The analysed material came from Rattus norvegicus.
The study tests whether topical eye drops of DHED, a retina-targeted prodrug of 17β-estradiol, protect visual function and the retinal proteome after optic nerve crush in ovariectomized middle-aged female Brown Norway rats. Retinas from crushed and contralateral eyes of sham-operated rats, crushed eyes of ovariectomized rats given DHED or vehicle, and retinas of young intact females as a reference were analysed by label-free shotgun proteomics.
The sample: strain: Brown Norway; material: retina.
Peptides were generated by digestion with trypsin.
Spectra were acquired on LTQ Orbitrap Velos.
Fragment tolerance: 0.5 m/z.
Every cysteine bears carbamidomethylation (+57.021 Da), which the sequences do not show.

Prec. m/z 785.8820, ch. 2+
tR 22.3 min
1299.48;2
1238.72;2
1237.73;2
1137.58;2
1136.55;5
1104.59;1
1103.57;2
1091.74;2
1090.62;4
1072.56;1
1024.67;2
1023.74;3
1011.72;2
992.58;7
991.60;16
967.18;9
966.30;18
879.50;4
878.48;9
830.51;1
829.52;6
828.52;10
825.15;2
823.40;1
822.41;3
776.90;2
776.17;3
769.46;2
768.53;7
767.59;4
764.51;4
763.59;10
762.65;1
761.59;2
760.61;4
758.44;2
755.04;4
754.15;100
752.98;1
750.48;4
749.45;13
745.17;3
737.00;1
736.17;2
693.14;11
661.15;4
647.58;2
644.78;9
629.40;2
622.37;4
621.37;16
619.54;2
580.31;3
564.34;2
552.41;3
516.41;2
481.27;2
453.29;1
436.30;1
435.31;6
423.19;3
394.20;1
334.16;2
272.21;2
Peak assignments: 272.21 = y_2+ +PR | 435.31 = y_3+ +Y | 564.34 = y_4+ +E | 621.37 = y_5+ +G | 749.45 = y_6+ +K | 878.48 = y_7+ +E | 991.60 = y_8+ +L | 1090.62 = y_9+ +V | 1237.73 = y_10+ +F | 693.14 = y_11++ +M(+15.99) | 580.31 = b_5+ | 822.41 = b_7+ +LE | 1136.55 = b_10+ +KGE | 552.41 = a_5+ | 436.30 = y_3+ isotope | 622.37 = y_5+ isotope | 750.48 = y_6+ isotope | 823.40 = b_7+ isotope | 879.50 = y_7+ isotope | 992.58 = y_8+ isotope | 1091.74 = y_9+ isotope | 1137.58 = b_10+ isotope | 1238.72 = y_10+ isotope
Possible sequences:
1) GEM(+15.99)FVLEKGEYPR [0.99]
Molecular formula: C70H107N17O22S; Precursor error: -0.2 ppm; Intensity explained: 34%; Bonds covered: 10 of 12; Neutral mass: 1569.749 Da